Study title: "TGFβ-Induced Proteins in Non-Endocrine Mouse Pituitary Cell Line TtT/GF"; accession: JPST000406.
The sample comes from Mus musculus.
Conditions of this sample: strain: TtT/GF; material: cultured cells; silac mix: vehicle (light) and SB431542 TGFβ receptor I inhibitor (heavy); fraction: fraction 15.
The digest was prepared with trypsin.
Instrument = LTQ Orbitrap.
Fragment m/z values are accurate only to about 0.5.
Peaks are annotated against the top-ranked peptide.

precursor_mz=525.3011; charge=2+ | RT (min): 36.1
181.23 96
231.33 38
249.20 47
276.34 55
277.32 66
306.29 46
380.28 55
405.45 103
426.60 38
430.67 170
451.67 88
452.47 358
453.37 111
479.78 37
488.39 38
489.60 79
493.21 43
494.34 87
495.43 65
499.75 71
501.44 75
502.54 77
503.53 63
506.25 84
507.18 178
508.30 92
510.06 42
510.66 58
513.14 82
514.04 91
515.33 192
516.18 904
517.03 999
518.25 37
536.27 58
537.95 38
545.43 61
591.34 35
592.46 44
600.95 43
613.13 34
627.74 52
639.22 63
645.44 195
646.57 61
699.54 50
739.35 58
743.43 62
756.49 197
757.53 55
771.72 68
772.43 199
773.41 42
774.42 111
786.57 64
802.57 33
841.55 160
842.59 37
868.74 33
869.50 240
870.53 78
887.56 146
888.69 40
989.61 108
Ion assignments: {"516.18": "precursor-H2O 2+", "869.50": "b7", "756.49": "b6", "645.44": "y5", "841.55": "a7", "887.56": "y7", "774.42": "y6", "405.45": "b3", "181.23": "y1", "277.32": "y2-NH3", "646.57": "y5 isotope", "536.27": "b4", "739.35": "b6-NH3", "699.54": "b5", "888.69": "y7 isotope"}
Best candidate: R[Label:13C(6)]LEMYGIR[Label:13C(6)]
Confidence: 99%
Competing matches: none found
Modifications: a heavy SILAC label on R1 and a heavy SILAC label on R8
Formula: C33[13C]12H76N14O12S
Calculated monoisotopic mass: 1048.5890 Da
Precursor error: -1.3 ppm
Bonds covered: 7 of 7
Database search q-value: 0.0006
Protein's organism: Mus musculus
Observed mass: 1048.588 Da
Order not fixed by the main ion series: none